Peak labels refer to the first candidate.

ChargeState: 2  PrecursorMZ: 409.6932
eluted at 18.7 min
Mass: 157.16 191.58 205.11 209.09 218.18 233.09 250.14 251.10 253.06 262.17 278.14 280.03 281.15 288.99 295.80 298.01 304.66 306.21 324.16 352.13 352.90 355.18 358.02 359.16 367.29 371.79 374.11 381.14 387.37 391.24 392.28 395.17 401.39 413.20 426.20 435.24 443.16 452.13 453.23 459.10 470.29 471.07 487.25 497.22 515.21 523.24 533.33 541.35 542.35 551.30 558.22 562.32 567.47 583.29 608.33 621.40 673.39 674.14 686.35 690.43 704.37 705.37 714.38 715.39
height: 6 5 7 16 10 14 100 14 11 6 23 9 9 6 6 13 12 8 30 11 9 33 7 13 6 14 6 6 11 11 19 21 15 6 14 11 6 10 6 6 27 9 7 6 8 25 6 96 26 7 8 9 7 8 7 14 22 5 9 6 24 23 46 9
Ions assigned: 250.14 (a2) | 541.35 (y5) | 355.18 (y3) | 470.29 (y4) | 542.35 (y5 isotope) | 523.24 (y5-H2O) | 704.37 (y6) | 278.14 (b2) | 218.18 (y2) | 686.35 (y6-H2O) | 583.29 (b5-H2O)
Putative peptide: NYADHAK
Reliability: 98%
Mods: none; Elemental formula: C35H51N11O12; Monoisotopic mass: 817.3719 Da; Mass error: -0.0 ppm; Intensity explained: 40%; Precursor neutral mass: 817.372 Da; Order taken from the database: A6-K7

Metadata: Sample details: organism: enrichment culture (Acetobacterium wieringae and Comamonas sp.); material: cells; medium: H2/bicarbonate minimal medium; treatment: no isoprene; time: 10 days. Enzyme used for proteolysis: trypsin. Instrument: Orbitrap Fusion Lumos, HCD. Fragment tolerance: 0.5 m/z.